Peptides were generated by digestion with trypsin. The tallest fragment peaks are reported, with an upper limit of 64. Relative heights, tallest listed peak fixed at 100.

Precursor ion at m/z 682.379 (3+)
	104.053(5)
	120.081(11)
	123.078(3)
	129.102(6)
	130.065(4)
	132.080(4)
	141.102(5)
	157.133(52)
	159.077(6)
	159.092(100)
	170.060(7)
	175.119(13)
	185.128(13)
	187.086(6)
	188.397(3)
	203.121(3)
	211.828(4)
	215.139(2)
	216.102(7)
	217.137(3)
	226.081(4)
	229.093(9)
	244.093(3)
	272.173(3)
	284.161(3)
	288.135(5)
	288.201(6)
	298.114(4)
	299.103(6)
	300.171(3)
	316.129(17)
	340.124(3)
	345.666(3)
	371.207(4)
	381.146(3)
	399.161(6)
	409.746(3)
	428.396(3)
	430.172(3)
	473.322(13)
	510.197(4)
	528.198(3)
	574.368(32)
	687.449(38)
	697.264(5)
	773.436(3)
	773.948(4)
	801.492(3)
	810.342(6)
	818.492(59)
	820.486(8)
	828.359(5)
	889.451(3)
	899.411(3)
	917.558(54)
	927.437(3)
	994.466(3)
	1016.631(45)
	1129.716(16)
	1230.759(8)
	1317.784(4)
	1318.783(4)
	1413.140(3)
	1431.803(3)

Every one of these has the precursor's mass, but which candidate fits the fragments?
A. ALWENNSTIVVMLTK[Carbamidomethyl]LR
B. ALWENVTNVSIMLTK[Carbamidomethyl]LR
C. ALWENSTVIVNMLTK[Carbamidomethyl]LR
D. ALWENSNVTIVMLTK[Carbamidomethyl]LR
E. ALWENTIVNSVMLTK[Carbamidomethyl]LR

It is A, ALWENNSTIVVMLTK[Carbamidomethyl]LR.

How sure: probable
Assigned peaks:
- immonium M, 104.053
- a2, 157.133
- immonium W, 159.092
- y1, 175.119
- b2, 185.128
- internal TI, 215.139
- internal EN-18, 226.081
- internal NN, 229.093
- internal EN, 244.093
- internal LW-28, 272.173
- internal WE-28, 288.135
- y2, 288.201
- internal LW, 300.171
- internal WE, 316.129
- b3, 371.207
- y6(2+), 409.746
- internal WEN, 430.172
- y3, 473.322
- y4, 574.368
- y5, 687.449
- y13(2+), 773.436
- y6, 818.492
- y7, 917.558
- y8, 1016.631
- y9, 1129.716
- y10, 1230.759
- y11, 1317.784
- y11+i, 1318.783